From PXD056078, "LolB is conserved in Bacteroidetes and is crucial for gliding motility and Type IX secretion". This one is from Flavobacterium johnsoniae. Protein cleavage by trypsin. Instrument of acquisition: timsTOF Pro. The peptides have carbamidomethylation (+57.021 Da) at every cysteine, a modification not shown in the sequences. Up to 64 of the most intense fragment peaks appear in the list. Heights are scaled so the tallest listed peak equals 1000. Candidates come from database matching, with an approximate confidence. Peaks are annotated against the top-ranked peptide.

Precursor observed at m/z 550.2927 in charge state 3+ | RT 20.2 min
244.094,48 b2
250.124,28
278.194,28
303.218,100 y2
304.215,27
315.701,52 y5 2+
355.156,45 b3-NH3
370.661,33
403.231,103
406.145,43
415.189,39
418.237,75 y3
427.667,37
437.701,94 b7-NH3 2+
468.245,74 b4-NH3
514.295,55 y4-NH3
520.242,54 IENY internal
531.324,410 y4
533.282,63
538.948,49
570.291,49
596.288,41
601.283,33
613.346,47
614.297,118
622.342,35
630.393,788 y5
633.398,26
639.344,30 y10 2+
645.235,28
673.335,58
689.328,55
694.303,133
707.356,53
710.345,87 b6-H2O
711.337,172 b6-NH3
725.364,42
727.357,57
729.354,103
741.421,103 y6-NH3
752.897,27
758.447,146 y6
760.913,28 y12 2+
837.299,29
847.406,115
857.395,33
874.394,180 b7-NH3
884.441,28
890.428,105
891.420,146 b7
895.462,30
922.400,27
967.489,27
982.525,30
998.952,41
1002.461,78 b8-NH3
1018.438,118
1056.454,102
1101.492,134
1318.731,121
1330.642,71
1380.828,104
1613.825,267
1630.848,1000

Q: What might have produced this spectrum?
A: QDKIENYQVLDRK, 0.99

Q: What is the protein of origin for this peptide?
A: Alpha-2-macroglobulin family protein (SAMN05444388_103406, A0A1M5LCA2), residues 495 to 507.

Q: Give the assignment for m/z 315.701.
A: The ion y5 2+ accounts for m/z 315.701: the last 5 residues (VLDRK), charge 2+.

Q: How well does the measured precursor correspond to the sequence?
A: Using the theoretical m/z of 550.2933, one obtains an error of -1.1 ppm.